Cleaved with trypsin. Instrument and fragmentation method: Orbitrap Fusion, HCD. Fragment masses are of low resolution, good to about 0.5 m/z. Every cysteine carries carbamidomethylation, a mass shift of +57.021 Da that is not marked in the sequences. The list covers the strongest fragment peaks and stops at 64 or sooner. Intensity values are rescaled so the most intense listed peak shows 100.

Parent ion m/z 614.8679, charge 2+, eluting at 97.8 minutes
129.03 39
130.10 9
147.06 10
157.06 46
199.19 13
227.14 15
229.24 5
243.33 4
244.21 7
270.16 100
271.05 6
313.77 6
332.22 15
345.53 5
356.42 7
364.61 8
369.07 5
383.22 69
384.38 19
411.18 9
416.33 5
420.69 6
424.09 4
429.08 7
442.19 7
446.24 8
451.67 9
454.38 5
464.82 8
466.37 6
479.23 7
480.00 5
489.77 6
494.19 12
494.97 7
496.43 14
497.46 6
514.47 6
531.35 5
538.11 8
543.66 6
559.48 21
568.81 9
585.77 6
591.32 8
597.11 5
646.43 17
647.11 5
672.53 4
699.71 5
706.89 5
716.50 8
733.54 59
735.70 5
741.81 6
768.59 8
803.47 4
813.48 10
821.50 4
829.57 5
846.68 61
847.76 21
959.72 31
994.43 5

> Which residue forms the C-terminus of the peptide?
Lysine, K.

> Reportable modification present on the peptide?
Yes, the peptide is modified: carbamylation on the N-terminus.

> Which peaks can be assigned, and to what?
147.06  y1 +K
332.22  y3 +GQ
446.24  y4 +N
559.48  y5 +I
646.43  y6 +S
733.54  y7 +S
846.68  y8 +I
959.72  y9 +I
157.06  b1 +[Carbamyl]-I
270.16  b2 +I
383.22  b3 +I
496.43  b4 +I
716.50  y7-NH3
829.57  y8-NH3
129.03  a1 or y1-H2O
384.38  b3 13C
497.46  b4 13C
847.76  y8 13C

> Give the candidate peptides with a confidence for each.
[Carbamyl]-IIIISSINGQK (prob. 90%)